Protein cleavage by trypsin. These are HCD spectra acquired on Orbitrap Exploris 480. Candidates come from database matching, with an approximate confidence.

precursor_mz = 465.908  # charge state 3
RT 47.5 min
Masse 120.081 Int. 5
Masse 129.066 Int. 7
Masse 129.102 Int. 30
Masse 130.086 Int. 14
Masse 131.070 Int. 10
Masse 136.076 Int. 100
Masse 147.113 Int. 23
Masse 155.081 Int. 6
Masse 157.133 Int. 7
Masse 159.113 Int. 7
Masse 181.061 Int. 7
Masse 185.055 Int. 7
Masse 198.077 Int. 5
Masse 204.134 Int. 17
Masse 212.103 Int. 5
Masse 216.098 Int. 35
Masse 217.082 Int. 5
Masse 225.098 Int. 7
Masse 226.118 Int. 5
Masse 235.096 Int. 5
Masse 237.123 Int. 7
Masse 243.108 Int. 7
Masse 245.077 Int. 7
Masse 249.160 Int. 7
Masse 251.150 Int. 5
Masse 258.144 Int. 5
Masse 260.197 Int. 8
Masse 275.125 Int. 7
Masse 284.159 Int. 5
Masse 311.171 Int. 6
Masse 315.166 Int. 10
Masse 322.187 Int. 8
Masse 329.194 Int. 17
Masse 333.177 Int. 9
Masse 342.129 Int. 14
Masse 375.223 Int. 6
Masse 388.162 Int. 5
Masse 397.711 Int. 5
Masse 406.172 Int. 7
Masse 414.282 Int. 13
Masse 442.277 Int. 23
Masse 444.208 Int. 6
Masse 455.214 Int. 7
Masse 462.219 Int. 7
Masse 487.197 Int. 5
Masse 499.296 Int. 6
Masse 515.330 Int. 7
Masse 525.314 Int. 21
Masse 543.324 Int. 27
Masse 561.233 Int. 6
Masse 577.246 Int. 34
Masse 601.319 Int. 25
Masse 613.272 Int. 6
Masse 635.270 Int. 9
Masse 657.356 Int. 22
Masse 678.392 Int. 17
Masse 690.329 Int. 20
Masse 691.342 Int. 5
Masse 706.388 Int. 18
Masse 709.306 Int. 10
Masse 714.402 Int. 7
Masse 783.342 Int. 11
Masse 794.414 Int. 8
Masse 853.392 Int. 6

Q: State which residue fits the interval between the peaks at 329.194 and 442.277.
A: The residue matching the gap of 113.083 is leucine or isoleucine (L/I), residue mass 113.084.

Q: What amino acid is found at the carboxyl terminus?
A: Lysine, symbol K.

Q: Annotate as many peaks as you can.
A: 147.113: y1, 204.134: y2, 333.177: y3, 462.219: y4, 577.246: y5, 690.329: y6, 853.392: y7, 329.194: b3, 442.277: b4, 543.324: b5, 706.388: b6, 129.102: y1-H2O, 130.086: y1-NH3, 315.166: y3-H2O, 444.208: y4-H2O, 525.314: b5-H2O, 414.282: a4, 515.330: a5, 678.392: a6, 217.082: internal DE-CO, 245.077: internal DE, 136.076: imm(Y)

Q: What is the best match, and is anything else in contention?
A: RTAITYIDEEGK 0.99